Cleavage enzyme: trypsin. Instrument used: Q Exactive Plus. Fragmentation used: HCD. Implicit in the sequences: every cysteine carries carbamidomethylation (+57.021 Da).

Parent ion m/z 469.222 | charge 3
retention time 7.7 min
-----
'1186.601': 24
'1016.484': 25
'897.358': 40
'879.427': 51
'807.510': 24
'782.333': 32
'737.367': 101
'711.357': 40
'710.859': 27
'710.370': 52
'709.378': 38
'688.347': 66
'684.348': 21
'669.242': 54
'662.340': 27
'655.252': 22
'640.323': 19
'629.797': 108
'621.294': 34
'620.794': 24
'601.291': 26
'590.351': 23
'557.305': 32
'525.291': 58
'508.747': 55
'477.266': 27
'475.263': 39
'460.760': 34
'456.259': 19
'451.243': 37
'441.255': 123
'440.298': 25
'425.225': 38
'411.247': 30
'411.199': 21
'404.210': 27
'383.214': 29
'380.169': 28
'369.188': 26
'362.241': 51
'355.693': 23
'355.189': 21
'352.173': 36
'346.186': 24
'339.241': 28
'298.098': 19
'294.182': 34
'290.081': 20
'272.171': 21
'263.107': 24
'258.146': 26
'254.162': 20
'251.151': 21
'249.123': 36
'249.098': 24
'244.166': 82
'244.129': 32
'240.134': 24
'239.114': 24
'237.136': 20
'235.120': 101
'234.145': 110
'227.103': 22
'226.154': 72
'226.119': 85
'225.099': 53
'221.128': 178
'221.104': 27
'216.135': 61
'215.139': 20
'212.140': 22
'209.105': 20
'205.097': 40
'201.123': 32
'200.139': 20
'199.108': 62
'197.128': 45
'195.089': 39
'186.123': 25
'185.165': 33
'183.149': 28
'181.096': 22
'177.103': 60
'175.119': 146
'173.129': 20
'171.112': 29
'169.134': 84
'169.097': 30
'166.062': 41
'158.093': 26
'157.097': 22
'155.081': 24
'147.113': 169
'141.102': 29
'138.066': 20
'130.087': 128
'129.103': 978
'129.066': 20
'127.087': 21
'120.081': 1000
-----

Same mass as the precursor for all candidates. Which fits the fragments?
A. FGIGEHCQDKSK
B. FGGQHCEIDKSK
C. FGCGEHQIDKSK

The answer is B. Per candidate, the matched b and y ions number 7 for A, 11 for B and 8 for C.

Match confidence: very strong, 99%
Assigned peaks: 120.081 (F immonium), 129.103 (y(1)-18), 130.087 (y(1)-17), 147.113 (y(1)), 177.103 (a(2)), 205.097 (b(2)), 216.135 (y(2)-18), 234.145 (y(2)), 362.241 (y(3)), 380.169 (internal GGQH), 477.266 (y(4)), 508.747 (y(8)^2), 590.351 (y(5)), 601.291 (y(10)^2), 620.794 (y(11)-18^2), 621.294 (y(11)-18^2 iso1), 629.797 (y(11)^2), 879.427 (y(7)), 1016.484 (y(8))